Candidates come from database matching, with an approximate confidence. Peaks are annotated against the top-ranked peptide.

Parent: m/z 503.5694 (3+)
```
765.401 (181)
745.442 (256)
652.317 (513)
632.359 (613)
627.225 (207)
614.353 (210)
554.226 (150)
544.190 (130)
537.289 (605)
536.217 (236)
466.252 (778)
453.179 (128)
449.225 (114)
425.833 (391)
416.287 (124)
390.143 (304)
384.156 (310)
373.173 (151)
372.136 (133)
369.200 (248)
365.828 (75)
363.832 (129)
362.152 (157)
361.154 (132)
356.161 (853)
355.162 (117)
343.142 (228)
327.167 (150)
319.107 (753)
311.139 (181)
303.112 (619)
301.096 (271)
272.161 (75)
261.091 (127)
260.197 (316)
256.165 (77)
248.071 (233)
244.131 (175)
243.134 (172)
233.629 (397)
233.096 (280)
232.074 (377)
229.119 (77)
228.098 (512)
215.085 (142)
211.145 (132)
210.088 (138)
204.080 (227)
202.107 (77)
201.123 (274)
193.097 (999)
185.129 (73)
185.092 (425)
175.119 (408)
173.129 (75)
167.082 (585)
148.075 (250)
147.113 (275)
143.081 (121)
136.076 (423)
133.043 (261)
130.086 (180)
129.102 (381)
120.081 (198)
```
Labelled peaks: 133.04 (imm(C(cam))), 136.08 (imm(Y)), 175.12 (y1), 193.10 (a1), 233.63 (y4++), 343.14 (int(C[+57.0215]TV-H2O)), 356.16 (a2), 361.15 (int(C[+57.0215]TV)), 369.20 (y3), 384.16 (b2), 449.23 (y4-NH3), 466.25 (y4), 537.29 (y5), 544.19 (b3), 627.23 (b4-H2O), 652.32 (y6), 765.40 (y7)
Interpretation: [+57.0215]-YYC[+57.0215]TVIDAPGHR (favoured, 75%)
Measured neutral mass: 1507.686 Da

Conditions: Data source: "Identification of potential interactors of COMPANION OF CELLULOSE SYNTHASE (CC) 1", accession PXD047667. The sample analysed here came from Arabidopsis thaliana. The proteins were cleaved with trypsin. The spectra come from Q Exactive HF, and fragmentation was by HCD.